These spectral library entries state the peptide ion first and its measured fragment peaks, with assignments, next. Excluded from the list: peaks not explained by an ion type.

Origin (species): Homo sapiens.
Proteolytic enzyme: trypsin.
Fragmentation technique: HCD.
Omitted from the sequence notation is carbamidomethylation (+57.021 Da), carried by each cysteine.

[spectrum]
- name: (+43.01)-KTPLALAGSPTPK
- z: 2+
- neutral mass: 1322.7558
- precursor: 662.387
Product m/z & RelativeIntensity (%) & ion \\
129.102 & 54 & y1-H2O \\
147.113 & 12 & y1 \\
172.108 & 14 & b1 \\
183.149 & 12 & internal PL-CO \\
185.129 & 17 & internal LA \\
199.109 & 3 & internal TP \\
211.144 & 7 & internal PL \\
226.155 & 8 & y2-H2O \\
244.166 & 35 & y2 \\
245.164 & 6 & a2 \\
255.145 & 15 & b2-H2O \\
256.128 & 9 & b2-NH3 \\
273.155 & 11 & b2 \\
282.181 & 12 & internal PLA \\
294.182 & 5 & internal TPL-H2O \\
312.190 & 3 & internal TPL \\
383.229 & 3 & internal TPLA \\
395.264 & 5 & internal PLAL \\
424.255 & 8 & y4-H2O \\
442.266 & 10 & y4 \\
465.280 & 6 & b4-H2O \\
526.311 & 17 & y11^2+ \\
529.299 & 5 & y5 \\
567.830 & 9 & y12-H2O^2+ \\
576.836 & 6 & y12^2+ \\
577.334 & 6 & y12^2+ M+1 \\
586.321 & 25 & y6 \\
653.874 & 18 & precursor-NH3^2+ \\
657.357 & 37 & y7 \\
770.441 & 37 & y8 \\
841.480 & 41 & y9 \\
954.570 & 14 & y10 \\
1033.598 & 9 & y11-H2O \\
1051.616 & 100 & y11 \\
1152.660 & 9 & y12 \\
Probability: 99%

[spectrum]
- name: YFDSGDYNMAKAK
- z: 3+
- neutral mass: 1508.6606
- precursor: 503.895
Product m/z & RelativeIntensity (%) & ion \\
104.053 & 7 & imm(M) \\
120.081 & 39 & imm(F) \\
129.103 & 41 & y1-H2O \\
130.086 & 11 & y1-NH3 \\
136.076 & 100 & imm(Y) \\
147.113 & 20 & y1 \\
200.140 & 20 & y2-H2O \\
201.124 & 13 & y2-NH3 \\
218.150 & 10 & y2 \\
283.144 & 30 & a2 \\
417.283 & 7 & y4 \\
542.762 & 7 & y10^2+ \\
548.325 & 7 & y5 \\
600.268 & 7 & y11^2+ \\
600.775 & 7 & y11^2+ M+1 \\
662.367 & 10 & y6 \\
665.290 & 12 & y12-NH3^2+ \\
825.428 & 7 & y7 \\
997.479 & 6 & y9 \\
Probability: 99%

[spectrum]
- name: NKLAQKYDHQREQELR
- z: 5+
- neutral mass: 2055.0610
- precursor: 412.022
Product m/z & RelativeIntensity (%) & ion \\
102.056 & 40 & imm(E) \\
110.072 & 38 & imm(H) \\
136.076 & 100 & imm(Y) \\
175.119 & 26 & y1 \\
288.203 & 38 & y2 \\
365.859 & 46 & y8^3+ \\
408.616 & 81 & precursor-NH3^5+ \\
408.815 & 83 & precursor-NH3^5+ M+1 \\
409.018 & 41 & precursor-NH3^5+ M+2 \\
409.222 & 22 & precursor-NH3^5+ M+3 \\
458.558 & 31 & y10^3+ \\
471.248 & 36 & y7-NH3^2+ \\
479.758 & 69 & y7^2+ \\
501.256 & 58 & y11^3+ \\
548.289 & 42 & y8^2+ \\
567.621 & 41 & y13^3+ \\
605.318 & 20 & y14^3+ \\
605.799 & 43 & y9^2+ \\
687.334 & 43 & y10^2+ \\
Probability: 99%

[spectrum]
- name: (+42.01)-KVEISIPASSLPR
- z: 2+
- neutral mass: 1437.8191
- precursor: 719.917
Product m/z & RelativeIntensity (%) & ion \\
102.055 & 2 & imm(E) \\
143.117 & 12 & a1 \\
171.112 & 37 & b1 \\
175.119 & 2 & y1 \\
201.123 & 4 & internal IS \\
229.117 & 5 & internal VE \\
242.186 & 10 & a2 \\
252.169 & 4 & b2-H2O \\
253.155 & 5 & b2-NH3 \\
255.144 & 7 & y2-NH3 \\
270.180 & 6 & b2 \\
272.170 & 5 & y2 \\
381.213 & 8 & b3-H2O \\
382.194 & 4 & b3-NH3 \\
399.224 & 15 & b3 \\
456.245 & 4 & internal PASSL \\
484.312 & 5 & a4 \\
512.307 & 6 & b4 \\
581.329 & 7 & b5-H2O \\
582.313 & 2 & b5-NH3 \\
599.342 & 3 & b5 \\
630.360 & 3 & y6 \\
694.407 & 2 & b6-H2O \\
709.398 & 2 & y7-H2O \\
710.389 & 3 & y7-NH3 \\
711.399 & 8 & precursor-NH3^2+ \\
727.408 & 100 & y7 \\
840.491 & 14 & y8 \\
909.506 & 2 & y9-H2O \\
927.524 & 61 & y9 \\
1040.608 & 34 & y10 \\
1151.637 & 7 & y11-H2O \\
1169.649 & 67 & y11 \\
1268.717 & 26 & y12 \\
Probability: 99%

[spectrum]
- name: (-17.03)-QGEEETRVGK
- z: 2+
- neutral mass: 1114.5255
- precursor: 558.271
Product m/z & RelativeIntensity (%) & ion \\
84.045 & 30 & a1 \\
84.081 & 100 & imm(K-NH3) \\
101.108 & 8 & imm(K) \\
102.055 & 63 & imm(E) \\
129.102 & 81 & y1-H2O \\
130.087 & 31 & y1-NH3 \\
147.113 & 31 & y1 \\
169.061 & 10 & b2 \\
186.123 & 8 & y2-H2O \\
203.103 & 37 & internal ET-CO \\
204.134 & 59 & y2 \\
231.098 & 12 & internal ET \\
241.083 & 42 & internal EE-H2O \\
259.092 & 9 & internal EE \\
270.111 & 7 & a3 \\
298.103 & 33 & b3 \\
303.205 & 9 & y3 \\
400.716 & 8 & y7-H2O^2+ \\
409.136 & 14 & b4-H2O \\
409.722 & 14 & y7^2+ \\
427.148 & 14 & b4 \\
459.303 & 21 & y4 \\
549.261 & 46 & precursor-H2O^2+ \\
560.352 & 79 & y5 \\
671.383 & 10 & y6-H2O \\
689.391 & 46 & y6 \\
800.429 & 17 & y7-H2O \\
813.337 & 36 & b7 \\
818.438 & 14 & y7 \\
912.402 & 10 & b8 \\
969.420 & 11 & b9 \\
Probability: 99%